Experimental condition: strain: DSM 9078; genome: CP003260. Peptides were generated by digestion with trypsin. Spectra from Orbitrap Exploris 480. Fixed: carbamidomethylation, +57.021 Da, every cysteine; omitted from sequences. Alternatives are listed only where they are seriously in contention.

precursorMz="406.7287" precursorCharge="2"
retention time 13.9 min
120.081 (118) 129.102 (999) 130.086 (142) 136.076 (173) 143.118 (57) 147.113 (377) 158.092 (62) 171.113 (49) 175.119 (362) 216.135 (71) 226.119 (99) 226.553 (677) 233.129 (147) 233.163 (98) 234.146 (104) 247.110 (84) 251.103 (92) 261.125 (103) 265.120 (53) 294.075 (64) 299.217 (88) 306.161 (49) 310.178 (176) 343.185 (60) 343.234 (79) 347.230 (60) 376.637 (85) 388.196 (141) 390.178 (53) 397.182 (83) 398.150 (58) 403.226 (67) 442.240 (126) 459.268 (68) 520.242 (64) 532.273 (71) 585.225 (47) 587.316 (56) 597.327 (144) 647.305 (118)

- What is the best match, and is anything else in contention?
  SKSYLSK, 0.95

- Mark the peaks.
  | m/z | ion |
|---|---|
| 147.113 | y1 |
| 234.146 | y2 |
| 347.230 | y3 |
| 597.327 | y5 |
| 216.135 | b2 |
| 129.102 | y1-H2O |
| 130.086 | y1-NH3 |
| 136.076 | imm. Y |